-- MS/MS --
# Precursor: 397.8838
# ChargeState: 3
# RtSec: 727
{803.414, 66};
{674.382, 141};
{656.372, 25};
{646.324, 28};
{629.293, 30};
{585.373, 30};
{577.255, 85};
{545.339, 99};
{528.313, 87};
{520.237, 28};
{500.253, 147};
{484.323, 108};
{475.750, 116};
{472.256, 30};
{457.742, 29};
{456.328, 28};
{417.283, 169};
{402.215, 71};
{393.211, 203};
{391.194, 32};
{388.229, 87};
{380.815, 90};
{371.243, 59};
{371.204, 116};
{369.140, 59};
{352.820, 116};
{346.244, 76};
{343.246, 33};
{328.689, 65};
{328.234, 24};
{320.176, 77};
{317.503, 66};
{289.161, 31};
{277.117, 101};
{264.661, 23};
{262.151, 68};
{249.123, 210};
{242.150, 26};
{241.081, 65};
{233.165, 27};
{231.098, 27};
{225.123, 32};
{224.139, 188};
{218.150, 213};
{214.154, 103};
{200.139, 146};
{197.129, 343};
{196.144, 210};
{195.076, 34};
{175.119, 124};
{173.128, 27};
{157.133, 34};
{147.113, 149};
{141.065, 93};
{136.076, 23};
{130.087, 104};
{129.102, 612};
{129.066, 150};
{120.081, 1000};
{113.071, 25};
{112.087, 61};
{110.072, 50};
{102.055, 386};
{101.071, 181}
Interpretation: QLFEEQAKAK - 99%
Modifications: none
Backbone bonds with an ion: 8 of 9
Species: Homo sapiens
Neutral mass: 1190.630 Da
Order not fixed by the main ion series: Q1-L2
Interpreted peaks: 147.113 y1 | 218.150 y2 | 346.244 y3 | 417.283 y4 | 545.339 y5 | 674.382 y6 | 803.414 y7 | 402.215 y7^2 | 475.750 y8^2 | 317.503 y8^3 | 242.150 b2 | 129.102 y1-18 | 130.087 y1-17 | 200.139 y2-18 | 328.234 y3-18 | 528.313 y5-17 | 264.661 y5-17^2 | 656.372 y6-18 | 328.689 y6-18^2 | 393.211 y7-18^2 | 224.139 b2-18 | 225.123 b2-17 | 371.204 b3-18 | 500.253 b4-18 | 629.293 b5-18 | 101.071 a1 | 214.154 a2 | 249.123 internal FE-28 | 277.117 internal FE | 102.055 immonium E | 120.081 immonium F

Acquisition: The specimen is from Homo sapiens. Sample details: material: ejaculated spermatozoa. The peptides result from digestion with trypsin. Dissociation method: HCD.